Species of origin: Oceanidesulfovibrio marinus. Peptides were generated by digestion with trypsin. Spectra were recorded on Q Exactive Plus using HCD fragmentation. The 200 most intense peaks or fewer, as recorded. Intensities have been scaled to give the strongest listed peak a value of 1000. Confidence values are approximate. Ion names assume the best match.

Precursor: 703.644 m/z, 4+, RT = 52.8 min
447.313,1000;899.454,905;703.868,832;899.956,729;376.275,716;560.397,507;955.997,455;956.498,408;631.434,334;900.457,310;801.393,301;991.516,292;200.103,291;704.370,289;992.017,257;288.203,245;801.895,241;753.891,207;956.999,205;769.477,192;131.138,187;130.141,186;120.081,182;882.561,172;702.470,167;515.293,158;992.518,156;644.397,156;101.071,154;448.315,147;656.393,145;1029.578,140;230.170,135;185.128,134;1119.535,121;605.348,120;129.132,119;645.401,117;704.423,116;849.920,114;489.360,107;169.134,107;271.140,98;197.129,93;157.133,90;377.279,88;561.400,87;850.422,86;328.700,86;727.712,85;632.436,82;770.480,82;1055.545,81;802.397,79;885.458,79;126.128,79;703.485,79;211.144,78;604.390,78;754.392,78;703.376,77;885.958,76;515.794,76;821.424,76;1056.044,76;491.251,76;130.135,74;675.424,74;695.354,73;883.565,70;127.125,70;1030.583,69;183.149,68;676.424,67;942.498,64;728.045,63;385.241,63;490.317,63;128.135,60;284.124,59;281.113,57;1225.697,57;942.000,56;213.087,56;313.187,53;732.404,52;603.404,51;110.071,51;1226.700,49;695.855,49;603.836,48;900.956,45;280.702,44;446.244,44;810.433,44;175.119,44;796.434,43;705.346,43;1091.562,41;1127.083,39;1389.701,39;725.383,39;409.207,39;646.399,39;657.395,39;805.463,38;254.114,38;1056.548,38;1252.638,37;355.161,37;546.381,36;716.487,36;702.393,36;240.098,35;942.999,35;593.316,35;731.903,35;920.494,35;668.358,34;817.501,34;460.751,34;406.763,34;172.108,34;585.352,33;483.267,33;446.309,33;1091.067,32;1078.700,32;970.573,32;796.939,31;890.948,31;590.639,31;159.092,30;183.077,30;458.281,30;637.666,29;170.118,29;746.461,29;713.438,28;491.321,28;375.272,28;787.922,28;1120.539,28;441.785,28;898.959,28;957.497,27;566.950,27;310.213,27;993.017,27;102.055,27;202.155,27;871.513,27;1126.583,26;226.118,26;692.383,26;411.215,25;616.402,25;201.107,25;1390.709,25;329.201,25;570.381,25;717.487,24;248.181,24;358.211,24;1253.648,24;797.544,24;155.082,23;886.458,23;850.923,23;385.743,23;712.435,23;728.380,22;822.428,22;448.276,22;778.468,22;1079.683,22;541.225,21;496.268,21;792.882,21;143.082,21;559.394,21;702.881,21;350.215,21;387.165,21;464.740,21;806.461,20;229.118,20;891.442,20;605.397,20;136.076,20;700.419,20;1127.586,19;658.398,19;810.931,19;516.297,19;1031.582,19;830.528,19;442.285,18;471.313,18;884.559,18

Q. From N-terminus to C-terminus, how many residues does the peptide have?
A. Its length is 22 residues.

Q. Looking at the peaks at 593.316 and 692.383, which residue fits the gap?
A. Here the gap is 99.067, a match for valine (V) with its residue mass of 99.068.

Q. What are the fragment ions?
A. 101.071 (Imm-Q), 102.055 (Imm-E), 110.071 (Imm-H), 120.081 (Imm-F), 126.128 (reporter), 127.125 (reporter), 128.135 (reporter), 129.132 (reporter), 130.135 (reporter), 130.141 (reporter), 131.138 (reporter), 143.082 (AA internal), 157.133 (IA-CO internal), 169.134 (PV-CO internal), 172.108 (AQ-CO internal), 185.128 (IA internal), 197.129 (PV internal), 200.103 (AQ internal), 201.107 (AQ internal iso1), 213.087 (PD internal), 229.118 (VE internal), 230.170 (tag ion), 271.140 (AQA internal), 280.702 (y3^2), 310.213 (PVI internal), 313.187 (IAQ internal), 376.275 (y1), 377.279 (y1 iso1), 409.207 (PDPV internal), 446.244 (b2), 447.313 (y2), 448.315 (y2 iso1), 560.397 (y3), 561.400 (y3 iso1), 593.316 (b3), 631.434 (y4), 632.436 (y4 iso1), 692.383 (b4), 695.354 (b10^2), 695.855 (b10^2 iso1), 792.882 (b12-NH3^2), 801.393 (b12^2), 801.895 (b12^2 iso1), 802.397 (b12^2 iso2), 821.424 (b5), 822.428 (b5 iso1), 830.528 (y6), 849.920 (b13^2), 850.422 (b13^2 iso1), 850.923 (b13^2 iso2), 890.948 (b14-NH3^2), 891.442 (b14-NH3^2 iso1), 899.454 (b14^2), 899.956 (b14^2 iso1), 900.457 (b14^2 iso2), 900.956 (b14^2 iso3), 920.494 (b6), 955.997 (b15^2), 956.498 (b15^2 iso1), 956.999 (b15^2 iso2), 957.497 (b15^2 iso3), 1055.545 (b17^2), 1056.044 (b17^2 iso1), 1056.548 (b17^2 iso2), 1091.067 (b18^2), 1091.562 (b18^2 iso1), 1126.583 (b19^2), 1127.083 (b19^2 iso1), 1127.586 (b19^2 iso2), 1252.638 (b9), 1253.648 (b9 iso1), 1389.701 (b10), 1390.709 (b10 iso1)

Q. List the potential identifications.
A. (tmt)-TDFVEVAFNHPDPVIAQAALAK(tmt)
Assignment confidence: almost certain, 99%
Alternative assignments: -

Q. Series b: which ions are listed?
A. b2, b3, b4, b5, b6, b9, b10, b12, b13, b14, b15, b17, b18 and b19.

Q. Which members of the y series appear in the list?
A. y1, y2, y3, y4 and y6.